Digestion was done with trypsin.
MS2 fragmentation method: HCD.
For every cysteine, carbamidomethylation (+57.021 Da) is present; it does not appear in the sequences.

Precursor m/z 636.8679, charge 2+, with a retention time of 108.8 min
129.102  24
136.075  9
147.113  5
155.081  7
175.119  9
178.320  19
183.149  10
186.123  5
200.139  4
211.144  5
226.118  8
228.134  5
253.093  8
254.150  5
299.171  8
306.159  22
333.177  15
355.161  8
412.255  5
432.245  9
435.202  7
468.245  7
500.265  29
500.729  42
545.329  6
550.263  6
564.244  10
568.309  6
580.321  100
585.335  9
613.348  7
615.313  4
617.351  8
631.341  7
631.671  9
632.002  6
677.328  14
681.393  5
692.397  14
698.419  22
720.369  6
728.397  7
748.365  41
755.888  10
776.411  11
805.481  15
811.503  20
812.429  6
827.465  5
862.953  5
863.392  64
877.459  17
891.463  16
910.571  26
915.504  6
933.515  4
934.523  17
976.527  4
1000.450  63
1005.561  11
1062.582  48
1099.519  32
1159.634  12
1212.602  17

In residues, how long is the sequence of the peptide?
12 residues in total.

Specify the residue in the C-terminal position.
Lysine, written K.

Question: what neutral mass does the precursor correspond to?
It is 1271.721 Da, since (m/z − 1.00728) × 2 gives that value.

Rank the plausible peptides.
LPGAELFLVGEK, 90%

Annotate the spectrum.
147.113 [y1]; 333.177 [y3]; 432.245 [y4]; 545.329 [y5]; 692.397 [y6]; 805.481 [y7]; 934.523 [y8]; 1005.561 [y9]; 1062.582 [y10]; 1159.634 [y11]; 580.321 [y11²⁺]; 211.144 [b2]; 468.245 [b5]; 728.397 [b7]; 129.102 [y1-H2O]; 183.149 [a2]; 226.118 [internal-PGA]; 355.161 [internal-PGAE]; 615.313 [internal-PGAELF]
Likely co-fragmented peptide: KGTLANLLVHDALEEMR (3+), giving 175.119 [y1]; 186.123 [b2]; 306.159 [y2]; 435.202 [y3]; 564.244 [y4]; 585.335 [b6]; 677.328 [y5]; 698.419 [b7]; 748.365 [y6]; 811.503 [b8]; 863.392 [y7]; 910.571 [b9]; 1000.450 [y8]; 1099.519 [y9]; 1212.602 [y10]